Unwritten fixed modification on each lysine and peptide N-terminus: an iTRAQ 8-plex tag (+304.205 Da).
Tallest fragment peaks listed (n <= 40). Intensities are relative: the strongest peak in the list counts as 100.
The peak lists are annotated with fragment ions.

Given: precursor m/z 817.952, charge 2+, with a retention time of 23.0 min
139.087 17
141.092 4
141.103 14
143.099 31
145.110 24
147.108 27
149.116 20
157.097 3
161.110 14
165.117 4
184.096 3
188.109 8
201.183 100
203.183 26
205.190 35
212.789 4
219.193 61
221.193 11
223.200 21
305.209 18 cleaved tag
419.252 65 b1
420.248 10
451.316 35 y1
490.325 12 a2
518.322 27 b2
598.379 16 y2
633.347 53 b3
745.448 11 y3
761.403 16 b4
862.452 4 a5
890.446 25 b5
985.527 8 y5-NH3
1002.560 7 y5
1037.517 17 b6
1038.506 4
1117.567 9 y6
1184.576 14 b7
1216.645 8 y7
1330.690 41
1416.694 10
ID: NVDQEFFK, near certain, 99%
Calculated monoisotopic mass: 1633.8925 Da | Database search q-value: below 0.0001 | Residues whose order the peaks leave open: none

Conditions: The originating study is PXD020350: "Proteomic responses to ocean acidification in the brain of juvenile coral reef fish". The sample is from Acanthochromis polyacanthus. Experimental condition: material: whole brain; time: juvenile, 5 weeks old; extract: protein, tryptic peptides, SCX fractionated; mixed channels: control and elevated CO2 (short-term, long-term, inter-generational) for sensitive and tolerant parental phenotypes. The digesting enzyme was trypsin. Instrument = Q Exactive HF.